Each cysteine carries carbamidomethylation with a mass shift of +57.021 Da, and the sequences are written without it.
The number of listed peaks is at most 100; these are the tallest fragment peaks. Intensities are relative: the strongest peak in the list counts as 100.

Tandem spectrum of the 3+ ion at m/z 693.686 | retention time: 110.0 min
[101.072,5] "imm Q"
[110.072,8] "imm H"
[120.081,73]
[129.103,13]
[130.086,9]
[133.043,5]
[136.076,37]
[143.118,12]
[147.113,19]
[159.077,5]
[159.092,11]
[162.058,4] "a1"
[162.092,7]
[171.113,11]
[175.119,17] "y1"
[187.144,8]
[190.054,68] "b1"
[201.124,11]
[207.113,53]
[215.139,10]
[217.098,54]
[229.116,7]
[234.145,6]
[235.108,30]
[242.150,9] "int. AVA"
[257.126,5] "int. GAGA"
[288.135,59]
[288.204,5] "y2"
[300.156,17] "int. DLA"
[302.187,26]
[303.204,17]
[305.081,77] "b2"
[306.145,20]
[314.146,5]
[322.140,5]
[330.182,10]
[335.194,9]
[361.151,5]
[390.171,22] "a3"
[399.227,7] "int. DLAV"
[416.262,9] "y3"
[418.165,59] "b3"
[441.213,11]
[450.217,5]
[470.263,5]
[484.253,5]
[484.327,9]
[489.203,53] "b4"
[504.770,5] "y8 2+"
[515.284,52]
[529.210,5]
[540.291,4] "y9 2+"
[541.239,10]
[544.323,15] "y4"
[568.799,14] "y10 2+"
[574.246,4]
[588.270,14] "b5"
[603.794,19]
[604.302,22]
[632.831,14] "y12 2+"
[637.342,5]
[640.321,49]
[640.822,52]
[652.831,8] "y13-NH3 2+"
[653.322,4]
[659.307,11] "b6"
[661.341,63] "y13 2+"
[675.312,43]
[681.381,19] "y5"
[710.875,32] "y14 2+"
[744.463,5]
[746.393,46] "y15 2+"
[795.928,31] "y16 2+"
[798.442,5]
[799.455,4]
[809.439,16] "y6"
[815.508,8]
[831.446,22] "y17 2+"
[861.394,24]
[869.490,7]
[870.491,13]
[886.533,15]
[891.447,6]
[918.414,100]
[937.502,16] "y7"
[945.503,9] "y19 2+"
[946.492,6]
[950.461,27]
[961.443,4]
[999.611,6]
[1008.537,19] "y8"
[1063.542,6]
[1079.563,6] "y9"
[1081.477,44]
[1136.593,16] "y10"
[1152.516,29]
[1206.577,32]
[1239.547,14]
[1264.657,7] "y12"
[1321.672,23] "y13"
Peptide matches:
- [+42.0106]-M[+15.9949]DLAVAVGGAGAAQQHQQLR: high
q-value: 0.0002 | Stretches of unproven order: G9-A10

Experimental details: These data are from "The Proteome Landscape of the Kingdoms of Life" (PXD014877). Conditions of this sample: organism: Gallus gallus; fraction: high-pH fraction 7. Digestion: trypsin. Acquisition: HCD on Q Exactive.